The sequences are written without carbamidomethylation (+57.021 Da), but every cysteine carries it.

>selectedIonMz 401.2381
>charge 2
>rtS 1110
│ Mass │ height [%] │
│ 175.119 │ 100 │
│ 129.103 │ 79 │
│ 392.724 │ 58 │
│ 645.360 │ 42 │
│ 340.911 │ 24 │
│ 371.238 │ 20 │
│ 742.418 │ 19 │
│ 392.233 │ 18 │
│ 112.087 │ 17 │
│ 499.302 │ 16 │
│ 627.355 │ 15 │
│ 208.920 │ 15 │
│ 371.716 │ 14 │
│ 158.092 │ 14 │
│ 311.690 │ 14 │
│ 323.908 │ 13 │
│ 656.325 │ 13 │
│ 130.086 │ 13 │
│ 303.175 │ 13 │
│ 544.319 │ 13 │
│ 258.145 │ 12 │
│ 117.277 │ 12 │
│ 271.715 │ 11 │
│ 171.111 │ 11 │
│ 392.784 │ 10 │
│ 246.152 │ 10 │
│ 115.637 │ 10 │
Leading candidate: KNKQAGR
Reliability: 0.30
Not ruled out: RATGLQR (prob. 0.05)
Different peptides fit this precursor.
Neutral mass: 800.462 Da
Explained peaks, taking the likeliest candidate: 112.087 -> imm(R-NH3), 158.092 -> y1-NH3+, 175.119 -> y1+, 303.175 -> y3+, 371.238 -> b3+, 392.233 -> prec-H2O++, 392.724 -> prec-NH3++, 499.302 -> b4+, 627.355 -> b6+

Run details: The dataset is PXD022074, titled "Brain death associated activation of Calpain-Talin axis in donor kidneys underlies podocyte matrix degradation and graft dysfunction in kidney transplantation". Species sampled: Homo sapiens. Conditions of this sample: run type: fraction series; material: kidney cortex biopsy, pooled; fraction: gel slice 05. Proteolysis: trypsin. Spectra were acquired on Q Exactive HF.